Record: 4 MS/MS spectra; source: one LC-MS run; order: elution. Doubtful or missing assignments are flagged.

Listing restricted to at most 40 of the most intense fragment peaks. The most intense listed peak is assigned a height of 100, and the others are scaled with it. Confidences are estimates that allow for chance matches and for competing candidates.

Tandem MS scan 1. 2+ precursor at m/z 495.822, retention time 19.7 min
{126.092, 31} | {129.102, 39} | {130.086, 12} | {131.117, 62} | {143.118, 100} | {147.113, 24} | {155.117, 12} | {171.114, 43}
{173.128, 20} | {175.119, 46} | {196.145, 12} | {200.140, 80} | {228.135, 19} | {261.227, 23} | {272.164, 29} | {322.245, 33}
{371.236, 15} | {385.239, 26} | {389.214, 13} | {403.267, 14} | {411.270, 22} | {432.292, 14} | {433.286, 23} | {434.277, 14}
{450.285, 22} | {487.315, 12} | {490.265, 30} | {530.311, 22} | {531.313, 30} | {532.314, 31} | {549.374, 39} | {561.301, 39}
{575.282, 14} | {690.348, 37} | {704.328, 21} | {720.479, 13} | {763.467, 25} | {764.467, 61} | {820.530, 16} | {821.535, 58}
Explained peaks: no ion series assigned
Best hit: not identified

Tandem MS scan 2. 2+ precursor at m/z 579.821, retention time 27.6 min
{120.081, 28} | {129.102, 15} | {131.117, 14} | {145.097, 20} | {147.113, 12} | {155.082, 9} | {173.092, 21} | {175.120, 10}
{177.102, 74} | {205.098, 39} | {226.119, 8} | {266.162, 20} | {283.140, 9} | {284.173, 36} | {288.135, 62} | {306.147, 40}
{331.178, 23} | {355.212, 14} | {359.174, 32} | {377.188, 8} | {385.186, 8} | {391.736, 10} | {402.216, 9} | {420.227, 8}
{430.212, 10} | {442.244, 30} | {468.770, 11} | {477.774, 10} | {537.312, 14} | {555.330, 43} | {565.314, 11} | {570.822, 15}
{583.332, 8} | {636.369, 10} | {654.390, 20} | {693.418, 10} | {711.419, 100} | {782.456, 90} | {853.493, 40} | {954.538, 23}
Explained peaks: {"y1 +K": 147.113, "y2 +H": 284.173, "y3 +A": 355.212, "y4 +S": 442.244, "y5 +L": 555.330, "y6 +V": 654.390, "y7 +G": 711.419, "y8 +A": 782.456, "y8++": 391.736, "y9 +A": 853.493, "y10 +T": 954.538, "y10++": 477.774, "b2 +GF": 205.098, "b3 +T": 306.147, "b4 +A": 377.188, "y1-H2O": 129.102, "y2-H2O": 266.162, "y5-H2O": 537.312, "y7-H2O": 693.418, "y10-H2O++": 468.770, "b3-H2O": 288.135, "b4-H2O": 359.174, "b5-H2O": 430.212, "a2": 177.102, "parent-H2O++": 570.822, "int TA-CO": 145.097, "int TA-H2O": 155.082, "int TA": 173.092, "Imm-F": 120.081}
Best hit: GFTAAGVLSAHK (prob. 0.99)
Formula: C52H83N15O15

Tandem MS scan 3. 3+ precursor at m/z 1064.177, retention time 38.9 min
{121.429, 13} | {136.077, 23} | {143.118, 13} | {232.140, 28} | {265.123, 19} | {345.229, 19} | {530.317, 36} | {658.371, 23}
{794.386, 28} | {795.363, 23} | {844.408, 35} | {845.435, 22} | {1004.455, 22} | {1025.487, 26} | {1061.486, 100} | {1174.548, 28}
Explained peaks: {"y2 +GR": 232.140, "y3 +L": 345.229, "y5 +GQ": 530.317, "y6 +Q": 658.371, "y9 +C[Carbamidomethyl]GE": 1004.455, "y10 +G": 1061.486, "y11 +L": 1174.548, "b8": 794.386, "a2": 143.118, "Imm-Y": 136.077}
Best hit: VASGNDHLVMLTNDGDLYTLGC[Carbamidomethyl]GEQGQLGR (prob. 0.60)

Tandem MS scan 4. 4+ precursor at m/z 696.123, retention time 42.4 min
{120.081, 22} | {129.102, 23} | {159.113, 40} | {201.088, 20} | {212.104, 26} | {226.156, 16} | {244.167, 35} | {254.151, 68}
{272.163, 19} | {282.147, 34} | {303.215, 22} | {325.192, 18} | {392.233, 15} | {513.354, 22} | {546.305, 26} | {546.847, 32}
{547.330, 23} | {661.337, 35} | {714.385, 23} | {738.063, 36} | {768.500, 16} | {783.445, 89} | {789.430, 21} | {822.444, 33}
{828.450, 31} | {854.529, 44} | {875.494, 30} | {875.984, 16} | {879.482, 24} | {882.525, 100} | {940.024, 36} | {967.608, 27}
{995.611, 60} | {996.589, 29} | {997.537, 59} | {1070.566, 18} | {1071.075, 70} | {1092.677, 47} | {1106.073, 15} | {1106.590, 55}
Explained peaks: {"y2 +RK": 303.215, "y4 +QD": 546.305, "y5 +D": 661.337, "y17++": 1070.566, "y18++ +A": 1106.073, "b2 +[Acetyl]-AS": 201.088, "b8": 789.430, "y1-H2O": 129.102, "b3-H2O": 282.147, "a3": 272.163, "Imm-F": 120.081}
Best hit: [Acetyl]-ASVGTLAFDEYGRPFLIIKDQDRK (prob. 0.90)
Formula: C126H197N33O38

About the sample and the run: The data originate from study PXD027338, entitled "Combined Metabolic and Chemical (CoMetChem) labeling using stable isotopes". The sample was taken from Mus musculus. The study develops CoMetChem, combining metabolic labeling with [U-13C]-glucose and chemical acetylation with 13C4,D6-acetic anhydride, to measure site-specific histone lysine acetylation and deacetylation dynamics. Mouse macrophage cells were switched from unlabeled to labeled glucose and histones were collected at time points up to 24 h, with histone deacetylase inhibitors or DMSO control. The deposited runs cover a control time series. Experimental condition: strain: RAW 264.7; material: histones from macrophage cell nuclei; extract: acid extraction, chemical acetylation with 13C4,D6-acetic anhydride, tryptic digest; method: nano-LC-MS/MS, Orbitrap, DDA with inclusion list. Proteolysis was carried out with trypsin. Fragmentation was carried out by HCD.